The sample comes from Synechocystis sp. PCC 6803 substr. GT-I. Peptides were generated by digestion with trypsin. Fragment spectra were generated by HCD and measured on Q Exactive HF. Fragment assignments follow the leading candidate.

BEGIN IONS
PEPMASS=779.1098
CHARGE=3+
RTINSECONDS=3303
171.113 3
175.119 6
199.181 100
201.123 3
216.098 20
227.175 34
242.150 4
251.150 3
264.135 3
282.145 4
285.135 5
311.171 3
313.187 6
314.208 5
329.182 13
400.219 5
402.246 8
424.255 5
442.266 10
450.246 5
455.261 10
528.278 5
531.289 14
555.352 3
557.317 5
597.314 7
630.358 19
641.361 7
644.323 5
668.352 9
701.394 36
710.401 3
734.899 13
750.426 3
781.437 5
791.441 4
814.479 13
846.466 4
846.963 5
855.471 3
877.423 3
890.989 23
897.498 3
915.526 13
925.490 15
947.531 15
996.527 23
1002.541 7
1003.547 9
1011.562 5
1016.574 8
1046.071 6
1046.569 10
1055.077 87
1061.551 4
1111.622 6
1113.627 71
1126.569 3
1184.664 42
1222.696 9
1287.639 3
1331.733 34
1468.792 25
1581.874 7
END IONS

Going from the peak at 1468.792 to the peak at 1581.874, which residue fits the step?
The step is 113.082; leucine or isoleucine (L/I) has residue mass 113.084 and matches it.

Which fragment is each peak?
175.119 y1 +R, 402.246 y3 +NL, 531.289 y4 +E, 630.358 y5 +V, 701.394 y6 +A, 814.479 y7 +L, 915.526 y8 +T, 1016.574 y9 +T, 1113.627 y10 +P, 557.317 y10++, 1184.664 y11 +A, 1331.733 y12 +F, 1468.792 y13 +H, 734.899 y13++, 1581.874 y14 +L, 791.441 y14++, 855.471 y15++ +Q, 890.989 y16++ +A, 947.531 y17++ +I, 1011.562 y18++ +Q, 1055.077 y19++ +S, 1111.622 y20++ +I, 227.175 b2 +LI, 314.208 b3 +S, 442.266 b4 +Q, 555.352 b5 +I, 1222.696 b11, 846.466 y15-H2O++, 846.963 y15-NH3++, 1046.071 y19-H2O++, 1046.569 y19-NH3++, 424.255 b4-H2O, 199.181 a2, 171.113 internal-AV, 201.123 internal-IS, 216.098 internal-SQ, 242.150 internal-QI, 251.150 internal-LH, 285.135 internal-HF, 311.171 internal-ISQ-H2O, 313.187 internal-QIA, 329.182 internal-ISQ, 400.219 internal-SQIA, 450.246 internal-AQLH

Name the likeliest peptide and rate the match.
LISQIAQLHFAPTTLAVENLR
Confidence: very high

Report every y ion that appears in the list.
y1, y3, y4, y5, y6, y7, y8, y9, y10, y11, y12, y13, y14, y15, y16, y17, y18, y19 and y20.

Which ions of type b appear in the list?
b2, b3, b4, b5 and b11.